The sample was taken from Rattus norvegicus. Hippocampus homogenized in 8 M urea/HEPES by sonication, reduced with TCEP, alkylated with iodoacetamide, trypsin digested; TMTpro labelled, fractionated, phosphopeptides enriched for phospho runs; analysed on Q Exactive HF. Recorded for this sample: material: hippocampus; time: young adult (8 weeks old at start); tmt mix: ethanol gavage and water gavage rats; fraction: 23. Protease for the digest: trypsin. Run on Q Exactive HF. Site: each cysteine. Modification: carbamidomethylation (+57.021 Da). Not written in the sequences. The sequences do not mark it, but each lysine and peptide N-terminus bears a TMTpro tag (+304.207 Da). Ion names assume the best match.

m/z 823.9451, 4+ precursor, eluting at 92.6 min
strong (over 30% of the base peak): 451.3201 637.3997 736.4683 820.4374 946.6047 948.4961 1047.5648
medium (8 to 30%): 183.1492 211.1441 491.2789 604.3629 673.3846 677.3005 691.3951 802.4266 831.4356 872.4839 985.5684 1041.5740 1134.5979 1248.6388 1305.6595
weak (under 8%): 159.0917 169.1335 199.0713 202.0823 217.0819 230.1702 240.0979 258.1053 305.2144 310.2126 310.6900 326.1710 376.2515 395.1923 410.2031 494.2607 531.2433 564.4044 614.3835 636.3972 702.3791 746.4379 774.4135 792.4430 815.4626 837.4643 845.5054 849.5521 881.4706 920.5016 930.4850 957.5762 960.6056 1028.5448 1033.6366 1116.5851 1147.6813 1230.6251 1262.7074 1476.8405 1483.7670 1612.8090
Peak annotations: 451.3201 y1, 637.3997 y2, 736.4683 y3, 849.5521 y4, 946.6047 y5, 1033.6366 y6, 1147.6813 y7, 1262.7074 y8, 1476.8405 y10, 376.2515 b1, 491.2789 b2, 604.3629 b3, 691.3951 b4, 820.4374 b5, 948.4961 b6, 1047.5648 b7, 1134.5979 b8, 1248.6388 b9, 1305.6595 b10, 310.6900 y2-NH3 2+, 673.3846 b4-H2O, 802.4266 b5-H2O, 930.4850 b6-H2O, 1116.5851 b8-H2O, 1230.6251 b9-H2O, 1483.7670 b12-H2O, 1612.8090 b13-H2O, 792.4430 a5, 920.5016 a6, 183.1492 int PL-CO, 199.0713 int SE-H2O, 202.0823 int SN, 211.1441 int PL, 217.0819 int SE, 310.2126 int PLV, 326.1710 int PVE, 159.0917 imm. W, 305.2144 whole tag
Top hit: ADLSEQVSNGPVESVTLDNSPLVWK [confident, 99%]
Modified residues: only the fixed ones | Formula: C133[13C]14H236N32[15N]4O48 | Calculated mass: 3291.7484 Da | Explained intensity: 77% | Bonds covered: 19 of 24 | Observed mass: 3291.751 Da